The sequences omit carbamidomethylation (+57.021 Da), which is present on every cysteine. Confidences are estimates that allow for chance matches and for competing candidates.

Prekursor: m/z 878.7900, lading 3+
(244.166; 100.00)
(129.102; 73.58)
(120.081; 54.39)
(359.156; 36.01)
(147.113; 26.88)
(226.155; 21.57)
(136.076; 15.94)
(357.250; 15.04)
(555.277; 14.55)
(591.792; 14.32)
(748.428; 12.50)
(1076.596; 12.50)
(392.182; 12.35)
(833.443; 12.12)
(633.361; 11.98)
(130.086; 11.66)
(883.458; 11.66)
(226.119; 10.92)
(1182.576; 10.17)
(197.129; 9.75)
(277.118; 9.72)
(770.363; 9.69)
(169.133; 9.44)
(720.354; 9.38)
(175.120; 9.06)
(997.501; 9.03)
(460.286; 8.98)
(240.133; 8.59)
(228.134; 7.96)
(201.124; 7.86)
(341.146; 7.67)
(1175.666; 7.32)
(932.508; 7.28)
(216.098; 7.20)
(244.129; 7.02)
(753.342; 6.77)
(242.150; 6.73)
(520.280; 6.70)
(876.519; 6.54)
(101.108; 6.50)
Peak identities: y1 = 147.113; y2 = 244.166; y3 = 357.250; y6 = 748.428; y7 = 876.519; y9 = 1076.596; y10 = 1175.666; b2 = 244.129; b3 = 359.156; b5 = 555.277; b7 = 770.363; b8 = 883.458; b9 = 997.501; b11 = 1182.576; b11²⁺ = 591.792; y1-H2O = 129.102; y1-NH3 = 130.086; y2-H2O = 226.155; b2-H2O = 226.119; b3-H2O = 341.146; b7-NH3 = 753.342; a1 = 101.108; internal PV-CO = 169.133; internal PV = 197.129; internal VT = 201.124; internal TN = 216.098; internal NL = 228.134; internal FE = 277.118; internal YLD = 392.182; internal KYLD = 520.280; imm(F) = 120.081; imm(Y) = 136.076
What it could be: {"KDDPVTNLNNAFEVAEKYLDIPK isolated at M+1": 0.90}
Mods: none; Share of listed intensity explained: 89%; Bond coverage: 14 of 22; Residues whose order the peaks leave open: K1-D2, P4-V5, T6-N7, N10-A11, F12-E13, A15-E16, Y18-D20

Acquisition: The sample was obtained from Homo sapiens. Sample conditions: material: peripheral blood mononuclear cells; treatment: inflammatory stimulation; extract: nuclear proteins; method: Q Exactive LC-MS/MS. The protease here was trypsin. Which fragmentation method? HCD.